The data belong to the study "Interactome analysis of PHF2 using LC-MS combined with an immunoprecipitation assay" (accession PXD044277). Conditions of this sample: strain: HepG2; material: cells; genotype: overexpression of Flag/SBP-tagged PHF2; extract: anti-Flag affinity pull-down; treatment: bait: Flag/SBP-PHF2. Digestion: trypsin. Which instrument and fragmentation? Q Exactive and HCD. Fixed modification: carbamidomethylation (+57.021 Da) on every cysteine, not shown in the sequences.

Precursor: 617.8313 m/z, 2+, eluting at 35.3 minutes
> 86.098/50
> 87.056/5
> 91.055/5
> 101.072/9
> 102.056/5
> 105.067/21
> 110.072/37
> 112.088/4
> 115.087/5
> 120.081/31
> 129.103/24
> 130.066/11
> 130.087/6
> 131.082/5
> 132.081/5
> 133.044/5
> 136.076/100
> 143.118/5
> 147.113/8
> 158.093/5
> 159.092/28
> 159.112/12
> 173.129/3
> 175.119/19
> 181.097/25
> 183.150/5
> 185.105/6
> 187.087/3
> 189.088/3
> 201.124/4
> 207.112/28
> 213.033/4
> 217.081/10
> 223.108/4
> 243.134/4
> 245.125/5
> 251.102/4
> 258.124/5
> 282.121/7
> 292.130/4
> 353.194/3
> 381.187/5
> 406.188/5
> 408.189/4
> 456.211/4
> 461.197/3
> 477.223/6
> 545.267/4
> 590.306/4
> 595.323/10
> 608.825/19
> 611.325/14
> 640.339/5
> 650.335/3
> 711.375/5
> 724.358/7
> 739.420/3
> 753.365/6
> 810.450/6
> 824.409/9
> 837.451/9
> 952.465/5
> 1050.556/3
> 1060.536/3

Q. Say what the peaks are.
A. 175.119 -> y1 +R | 595.323 -> y5 | 724.358 -> y6 +E | 837.451 -> y7 +I | 1050.556 -> y9 +NV | 185.105 -> b1 +(+27.99)-R | 640.339 -> b5 | 711.375 -> b6 +A | 810.450 -> b7 +V | 1060.536 -> b9 +YS | 158.093 -> y1-NH3 | 245.125 -> y2-NH3 | 408.189 -> y3-NH3 | 282.121 -> b2-NH3 | 381.187 -> b3-NH3 | 608.825 -> precursor-H2O++ | 86.098 -> immonium L/I | 87.056 -> immonium N | 102.056 -> immonium E | 112.088 -> immonium R-NH3 | 136.076 -> immonium Y

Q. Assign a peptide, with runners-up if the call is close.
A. (+27.99)-RNVIEAVYSR (prob. 85%)

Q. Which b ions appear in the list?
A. b1, b5, b6, b7 and b9.

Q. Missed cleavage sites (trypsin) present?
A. Number missed: 1, directly after R1.